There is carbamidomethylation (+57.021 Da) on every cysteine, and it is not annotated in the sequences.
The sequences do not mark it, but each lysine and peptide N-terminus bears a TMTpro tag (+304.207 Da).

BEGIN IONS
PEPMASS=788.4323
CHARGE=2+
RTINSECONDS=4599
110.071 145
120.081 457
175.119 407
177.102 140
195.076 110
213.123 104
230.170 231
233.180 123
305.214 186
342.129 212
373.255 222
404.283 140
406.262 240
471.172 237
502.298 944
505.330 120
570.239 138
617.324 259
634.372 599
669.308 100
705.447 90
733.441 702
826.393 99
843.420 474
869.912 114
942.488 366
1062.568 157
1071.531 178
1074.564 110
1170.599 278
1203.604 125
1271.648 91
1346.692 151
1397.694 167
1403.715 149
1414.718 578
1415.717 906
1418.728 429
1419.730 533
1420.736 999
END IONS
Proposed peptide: TVEVPEDEVVR (confident)
Modified residues: only the fixed ones
Molecular formula: C62[13C]7H115N15[15N]2O24
Monoisotopic mass: 1574.8476 Da
Precursor error: +1.5 ppm
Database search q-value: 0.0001
Protein's organism: Mus musculus
Order taken from the database: P5-E6
Annotated peaks:
175.12 → y(1) +R
373.26 → y(3) +VV
502.30 → y(4) +E
617.32 → y(5) +D
843.42 → y(7) +PE
942.49 → y(8) +V
1071.53 → y(9) +E
1170.60 → y(10) +V
406.26 → b(1) +T
505.33 → b(2) +V
634.37 → b(3) +E
733.44 → b(4) +V
1074.56 → b(7) +PED
1203.60 → b(8) +E
826.39 → y(7)-17
705.45 → a(4)
342.13 → internal PED
471.17 → internal PEDE
570.24 → internal PEDEV
669.31 → internal PEDEVV
305.21 → intact tag

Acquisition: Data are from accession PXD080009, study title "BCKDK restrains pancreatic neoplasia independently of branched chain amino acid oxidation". The sample under study is from Mus musculus. Conditions of this sample: material: pancreas tissue; extract: phosphopeptide enrichment (Fe-NTA). The enzyme used for digestion was trypsin. MS2 spectra: HCD, acquired on Orbitrap Fusion Lumos.